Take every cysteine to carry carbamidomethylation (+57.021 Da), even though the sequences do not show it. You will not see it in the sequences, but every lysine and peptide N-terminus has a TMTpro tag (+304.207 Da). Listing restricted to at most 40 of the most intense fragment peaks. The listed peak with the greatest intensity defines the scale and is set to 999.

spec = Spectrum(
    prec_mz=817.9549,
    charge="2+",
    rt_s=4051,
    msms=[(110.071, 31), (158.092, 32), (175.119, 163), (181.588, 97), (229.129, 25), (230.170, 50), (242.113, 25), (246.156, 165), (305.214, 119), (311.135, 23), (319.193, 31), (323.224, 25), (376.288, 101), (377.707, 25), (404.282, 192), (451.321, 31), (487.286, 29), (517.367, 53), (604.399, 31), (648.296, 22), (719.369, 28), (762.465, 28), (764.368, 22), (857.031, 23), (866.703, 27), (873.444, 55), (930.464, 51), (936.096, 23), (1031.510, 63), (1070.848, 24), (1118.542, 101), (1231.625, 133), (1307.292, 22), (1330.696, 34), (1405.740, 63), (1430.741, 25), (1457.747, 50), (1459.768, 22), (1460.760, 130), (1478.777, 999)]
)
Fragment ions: 175.12 -> y1 | 246.16 -> y2 | 719.37 -> y7 | 873.44 -> y9 | 930.46 -> y10 | 1031.51 -> y11 | 1118.54 -> y12 | 1231.63 -> y13 | 404.28 -> b1 | 517.37 -> b2 | 604.40 -> b3 | 762.47 -> b5 | 158.09 -> y1-NH3 | 229.13 -> y2-NH3 | 376.29 -> a1 | 242.11 -> int PGS | 305.21 -> intact tag
Assignment: VLSTGGPGSSLEAR, 0.99
Modifications: only the fixed ones; Formula: C63[13C]7H120N18[15N]2O24; Backbone bonds with an ion: 8 of 13; Taxon: Mus musculus; Neutral mass: 1633.895 Da

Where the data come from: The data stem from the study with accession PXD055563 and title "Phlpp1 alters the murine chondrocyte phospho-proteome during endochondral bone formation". Species sampled: Mus musculus. Sample conditions: material: chondrocytes; extract: total protein (unenriched); fraction: 06. Peptides were generated by digestion with trypsin. Spectrometer: Orbitrap Fusion Lumos.